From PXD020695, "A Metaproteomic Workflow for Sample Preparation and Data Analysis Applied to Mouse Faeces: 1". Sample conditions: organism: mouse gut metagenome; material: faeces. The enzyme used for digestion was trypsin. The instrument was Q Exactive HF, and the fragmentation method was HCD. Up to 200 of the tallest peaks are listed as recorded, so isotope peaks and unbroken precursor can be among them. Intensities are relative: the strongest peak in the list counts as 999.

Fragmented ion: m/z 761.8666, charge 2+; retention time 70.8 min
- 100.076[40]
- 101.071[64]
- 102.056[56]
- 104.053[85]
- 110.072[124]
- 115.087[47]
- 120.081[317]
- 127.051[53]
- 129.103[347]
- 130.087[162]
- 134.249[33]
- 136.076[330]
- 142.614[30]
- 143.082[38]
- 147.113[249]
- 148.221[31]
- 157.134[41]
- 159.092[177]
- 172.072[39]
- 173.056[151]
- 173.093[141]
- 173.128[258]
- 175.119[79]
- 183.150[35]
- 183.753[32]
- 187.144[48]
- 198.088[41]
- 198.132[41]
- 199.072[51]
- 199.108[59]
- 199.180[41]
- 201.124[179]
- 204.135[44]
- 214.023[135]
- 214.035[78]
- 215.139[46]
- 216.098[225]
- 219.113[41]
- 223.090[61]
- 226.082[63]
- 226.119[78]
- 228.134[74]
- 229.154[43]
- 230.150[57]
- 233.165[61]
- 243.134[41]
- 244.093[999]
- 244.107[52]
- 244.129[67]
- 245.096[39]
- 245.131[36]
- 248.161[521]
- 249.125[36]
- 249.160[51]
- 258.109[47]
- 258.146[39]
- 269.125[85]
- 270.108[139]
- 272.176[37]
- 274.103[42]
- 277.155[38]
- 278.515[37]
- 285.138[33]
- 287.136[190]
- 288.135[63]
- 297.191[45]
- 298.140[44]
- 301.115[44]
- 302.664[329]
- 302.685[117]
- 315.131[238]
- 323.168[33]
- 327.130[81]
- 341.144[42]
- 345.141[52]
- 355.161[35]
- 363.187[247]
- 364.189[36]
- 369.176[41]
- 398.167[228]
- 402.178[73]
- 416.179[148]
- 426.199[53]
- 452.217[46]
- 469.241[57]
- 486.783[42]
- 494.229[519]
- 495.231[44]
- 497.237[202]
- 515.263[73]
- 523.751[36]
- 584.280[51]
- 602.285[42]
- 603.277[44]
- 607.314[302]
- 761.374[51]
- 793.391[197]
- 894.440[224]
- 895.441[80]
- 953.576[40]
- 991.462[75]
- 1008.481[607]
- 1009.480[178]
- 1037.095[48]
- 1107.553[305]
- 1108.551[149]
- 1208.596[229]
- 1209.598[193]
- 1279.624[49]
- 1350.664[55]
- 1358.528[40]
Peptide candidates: no reliable match
Precursor neutral mass: 1521.719 Da